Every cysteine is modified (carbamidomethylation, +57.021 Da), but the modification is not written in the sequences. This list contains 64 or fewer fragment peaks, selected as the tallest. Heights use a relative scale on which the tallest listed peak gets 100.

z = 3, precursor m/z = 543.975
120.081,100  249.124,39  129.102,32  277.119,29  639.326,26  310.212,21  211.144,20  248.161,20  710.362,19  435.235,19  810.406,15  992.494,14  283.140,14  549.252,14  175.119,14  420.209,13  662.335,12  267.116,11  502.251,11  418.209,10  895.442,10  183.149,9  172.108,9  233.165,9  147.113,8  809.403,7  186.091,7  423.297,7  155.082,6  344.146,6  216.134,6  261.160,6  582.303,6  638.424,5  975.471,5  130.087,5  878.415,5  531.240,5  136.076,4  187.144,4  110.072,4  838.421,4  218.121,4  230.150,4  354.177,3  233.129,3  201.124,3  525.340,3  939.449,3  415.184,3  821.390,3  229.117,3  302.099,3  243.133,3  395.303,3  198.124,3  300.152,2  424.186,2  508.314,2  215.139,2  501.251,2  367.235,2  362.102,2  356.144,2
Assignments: 120.081 [immonium F] | 136.076 [immonium Y] | 155.082 [int PG] | 175.119 [y1] | 183.149 [int PL-CO] | 198.124 [b2-H2O] | 211.144 [int PL] | 216.134 [b2] | 218.121 [y3²⁺] | 283.140 [y4-NH3²⁺] | 310.212 [int PLV] | 354.177 [int PGQA] | 367.235 [int VLPG] | 418.209 [y3-NH3] | 423.297 [int PLVL] | 435.235 [y3] | 508.314 [b5-NH3] | 525.340 [b5] | 582.303 [y4] | 638.424 [b6] | 639.326 [y5] | 710.362 [y6] | 821.390 [y7-NH3] | 838.421 [y7] | 878.415 [y8-NH3] | 895.442 [y8] | 975.471 [y9-NH3] | 992.494 [y9]
Best match: SKPLVLPGQAGFPYR (99%)
Molecular formula: C77H120N20O19
Monoisotopic mass: 1628.9039 Da
Share of listed intensity explained: 53%
Bond coverage: 10 of 14
Observed mass: 1628.903 Da

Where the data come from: Species in the dataset: Spodoptera frugiperda and Trichoplusia ni. Recorded for this sample: strain: Sf21; material: cells; extract: tryptic peptides, high pH reversed-phase prefractionated; method: MaxQuant Andromeda peak list, HCD FTMS. The digestion used trypsin. Fragment peaks have been charge-reduced to 1+ wherever their charge could be determined.